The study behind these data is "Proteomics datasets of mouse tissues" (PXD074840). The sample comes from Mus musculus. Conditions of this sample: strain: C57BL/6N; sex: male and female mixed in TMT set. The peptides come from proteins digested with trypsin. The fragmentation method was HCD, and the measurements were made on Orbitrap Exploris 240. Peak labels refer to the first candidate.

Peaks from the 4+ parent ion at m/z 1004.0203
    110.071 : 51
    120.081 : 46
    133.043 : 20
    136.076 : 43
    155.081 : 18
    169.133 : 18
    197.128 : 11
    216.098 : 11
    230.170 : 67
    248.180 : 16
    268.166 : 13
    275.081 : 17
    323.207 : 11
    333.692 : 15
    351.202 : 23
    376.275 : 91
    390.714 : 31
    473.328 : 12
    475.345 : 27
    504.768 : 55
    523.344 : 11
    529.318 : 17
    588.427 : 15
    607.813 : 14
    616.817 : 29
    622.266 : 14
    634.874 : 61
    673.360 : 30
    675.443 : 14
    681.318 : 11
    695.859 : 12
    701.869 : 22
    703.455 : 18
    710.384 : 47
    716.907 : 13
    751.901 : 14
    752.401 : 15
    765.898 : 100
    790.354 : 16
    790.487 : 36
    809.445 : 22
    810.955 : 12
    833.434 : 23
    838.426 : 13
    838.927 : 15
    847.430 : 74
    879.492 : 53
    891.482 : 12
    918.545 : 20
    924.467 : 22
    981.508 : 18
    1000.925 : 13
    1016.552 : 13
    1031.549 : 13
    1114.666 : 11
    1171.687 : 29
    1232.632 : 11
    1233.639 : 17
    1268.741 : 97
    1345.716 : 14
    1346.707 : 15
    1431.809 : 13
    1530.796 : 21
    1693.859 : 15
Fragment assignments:
y1 +K[TMT6plex] 376.275
y2 +V 475.345
y3 +I 588.427
y4 +D 703.455
y5 +S 790.487
y6 +Q 918.545
y8 +PV 1114.666
y9 +G 1171.687
y10 +P 1268.741
y10 2+ 634.874
y11 +Y 1431.809
b6 879.492
b7 +H 1016.552
b9 +SE 1232.632
b9 2+ 616.817
b10 +L 1345.716
b10 2+ 673.360
b11 2+ +G 701.869
b12 +Q 1530.796
b12 2+ 765.898
b13 +Y 1693.859
b13 2+ 847.430
b15 2+ +PG 924.467
y20-NH3 2+ 1233.639
b9-H2O 2+ 607.813
b13-H2O 2+ 838.426
internal PG 155.081
internal PV-CO 169.133
internal PV 197.128
internal QS 216.098
internal PGI 268.166
internal C[Carbamidomethyl]N 275.081
internal PGPV 351.202
immonium H 110.071
immonium F 120.081
immonium C(cam) 133.043
immonium Y 136.076
tag ion 230.170
b13-H2O 2+ iso1 838.927
Proposed peptide: [TMT6plex]-GFFNALHSELGQYPGITFC[Carbamidomethyl]NVYPGPVQSDIVK[TMT6plex]
Assignment confidence: very strong, 99%
Modifications: a TMT 6/10/11-plex tag on the N-terminus, carbamidomethylation on C19 and a TMT 6/10/11-plex tag on K32
Formula: C180[13C]8H280N42[15N]2O51S
Source protein: Dehydrogenase/reductase SDR family member 7 (Dhrs7, Q9CXR1)
Protein positions: 212-243
Taxon: Mus musculus